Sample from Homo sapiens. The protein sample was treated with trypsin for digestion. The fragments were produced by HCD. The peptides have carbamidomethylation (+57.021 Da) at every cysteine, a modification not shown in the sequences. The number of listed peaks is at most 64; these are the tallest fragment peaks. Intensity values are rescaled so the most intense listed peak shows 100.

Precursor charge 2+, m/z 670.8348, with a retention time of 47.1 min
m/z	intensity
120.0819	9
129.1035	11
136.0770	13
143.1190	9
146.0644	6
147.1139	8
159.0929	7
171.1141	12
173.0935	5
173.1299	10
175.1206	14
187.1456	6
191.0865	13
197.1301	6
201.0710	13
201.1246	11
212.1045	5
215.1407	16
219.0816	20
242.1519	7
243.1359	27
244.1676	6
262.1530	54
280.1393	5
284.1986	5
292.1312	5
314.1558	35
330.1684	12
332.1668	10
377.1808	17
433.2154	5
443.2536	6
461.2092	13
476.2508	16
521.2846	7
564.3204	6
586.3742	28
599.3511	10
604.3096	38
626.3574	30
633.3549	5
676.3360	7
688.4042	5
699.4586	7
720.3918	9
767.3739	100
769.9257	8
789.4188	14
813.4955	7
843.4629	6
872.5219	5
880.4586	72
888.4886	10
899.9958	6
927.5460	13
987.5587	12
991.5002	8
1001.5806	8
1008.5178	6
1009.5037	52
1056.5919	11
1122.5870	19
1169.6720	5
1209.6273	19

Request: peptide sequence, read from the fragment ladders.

The precursor ion (m/z 670.8348, charge 2+) has a neutral mass of 1339.655 Da.

Here is the y series, read from the C-terminus and starting from water plus a proton (19.018):
y1 175.1206: +156.1028 = R
y2 262.1530: +87.0324 = S
y3 377.1808: +115.0278 = D
y4 476.2508: +99.0700 = V
y5 604.3096: +128.0588 = Q
y6 767.3739: +163.0643 = Y
y7 880.4586: +113.0847 = L/I
y8 1009.5037: +129.0451 = tentatively E
y9 1122.5870: +113.0833 = L/I
y10 1209.6273: +87.0403 = S
Last y -> MH+ (whole peptide): 131.04 = M

Beginning at a proton (1.007), read the b ions from the N-terminus:
b2 219.0816: +218.0743 = a gap that fits A + M(+15.99), or M + S (order open)
b3 332.1668: +113.0852 = L/I
b4 461.2092: +129.0424 = tentatively E

So far the sequence reads MSL<gap 129.0424>LYQVDSR, with masses in place of the unread parts. Mass does not tell L from I, so L stands for either.

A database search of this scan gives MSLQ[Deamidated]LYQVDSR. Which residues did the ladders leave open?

- Q[Deamidated]: calculated 129.043, observed 129.0424
The whole peptide comes to 1339.644 Da, against 1339.655 measured.

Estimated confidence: 0.99
Fragment annotation:
Imm-Y: 136.0770
internal SL-CO: 173.1299
y_1: 175.1206
a_2: 191.0865
b_2-H2O: 201.0710
internal SL: 201.1246
internal LQ[Deamidated]-CO: 215.1407
b_2: 219.0816
internal LQ[Deamidated]: 243.1359
y_2: 262.1530
internal YQ: 292.1312
b_3-H2O: 314.1558
internal SLQ[Deamidated]: 330.1684
b_3: 332.1668
y_3: 377.1808
a_4: 433.2154
internal SLQ[Deamidated]L: 443.2536
b_4: 461.2092
y_4: 476.2508
y_5: 604.3096
y_6: 767.3739
y_7: 880.4586
y_8-H2O: 991.5002
y_8: 1009.5037
y_9: 1122.5870
y_10: 1209.6273